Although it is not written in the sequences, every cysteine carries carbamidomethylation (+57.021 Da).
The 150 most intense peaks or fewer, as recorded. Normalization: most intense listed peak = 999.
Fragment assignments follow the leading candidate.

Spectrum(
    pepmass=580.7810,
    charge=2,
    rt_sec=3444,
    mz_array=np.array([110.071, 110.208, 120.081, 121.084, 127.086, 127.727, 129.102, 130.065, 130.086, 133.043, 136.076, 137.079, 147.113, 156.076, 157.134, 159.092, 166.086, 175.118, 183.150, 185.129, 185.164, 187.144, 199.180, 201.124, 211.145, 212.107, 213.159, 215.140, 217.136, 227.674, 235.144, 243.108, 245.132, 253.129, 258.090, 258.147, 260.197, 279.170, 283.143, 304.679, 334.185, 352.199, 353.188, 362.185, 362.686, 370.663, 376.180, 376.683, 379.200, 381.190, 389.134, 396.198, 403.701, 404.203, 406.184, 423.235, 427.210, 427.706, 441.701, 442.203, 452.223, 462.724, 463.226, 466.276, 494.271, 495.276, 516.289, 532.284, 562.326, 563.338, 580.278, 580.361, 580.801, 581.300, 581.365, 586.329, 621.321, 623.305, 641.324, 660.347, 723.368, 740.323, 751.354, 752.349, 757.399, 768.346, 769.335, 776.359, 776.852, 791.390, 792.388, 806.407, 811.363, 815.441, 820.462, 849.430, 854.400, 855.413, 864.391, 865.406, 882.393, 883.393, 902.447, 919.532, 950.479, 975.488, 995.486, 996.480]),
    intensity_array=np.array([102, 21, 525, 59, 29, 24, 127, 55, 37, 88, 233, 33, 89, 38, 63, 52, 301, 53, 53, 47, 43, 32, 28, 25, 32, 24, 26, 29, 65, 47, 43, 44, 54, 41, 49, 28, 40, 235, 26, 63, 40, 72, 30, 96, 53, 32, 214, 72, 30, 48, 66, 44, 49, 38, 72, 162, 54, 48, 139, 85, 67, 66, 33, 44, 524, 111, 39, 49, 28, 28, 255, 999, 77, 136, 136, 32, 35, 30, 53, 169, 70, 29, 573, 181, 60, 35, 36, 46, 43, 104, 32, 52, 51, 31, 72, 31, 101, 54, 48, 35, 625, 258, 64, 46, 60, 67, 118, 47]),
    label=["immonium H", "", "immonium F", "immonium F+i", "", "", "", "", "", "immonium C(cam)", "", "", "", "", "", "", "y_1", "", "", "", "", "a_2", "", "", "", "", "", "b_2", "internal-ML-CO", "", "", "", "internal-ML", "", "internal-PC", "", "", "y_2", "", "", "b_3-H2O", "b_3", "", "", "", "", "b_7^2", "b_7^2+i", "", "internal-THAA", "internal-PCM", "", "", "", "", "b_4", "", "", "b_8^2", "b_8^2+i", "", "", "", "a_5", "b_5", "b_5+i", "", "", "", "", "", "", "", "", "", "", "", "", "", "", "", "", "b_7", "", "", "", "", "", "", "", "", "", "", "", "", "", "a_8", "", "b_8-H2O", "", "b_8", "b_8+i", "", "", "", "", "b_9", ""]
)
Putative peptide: LTHAAPCMLF
Probability correct: 99%
Also possible: nothing close
Modified residues: only the fixed ones; Formula: C52H81N13O13S2; Monoisotopic mass: 1159.5518 Da; Mass error: -3.8 ppm; Share of listed intensity explained: 47%; Cleavages seen: 7 of 9; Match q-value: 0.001

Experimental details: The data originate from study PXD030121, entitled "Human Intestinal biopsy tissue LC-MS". Sample source (organism): Homo sapiens. Protein digestion was performed with trypsin. Fragmentation: HCD; instrument: Orbitrap Exploris 480.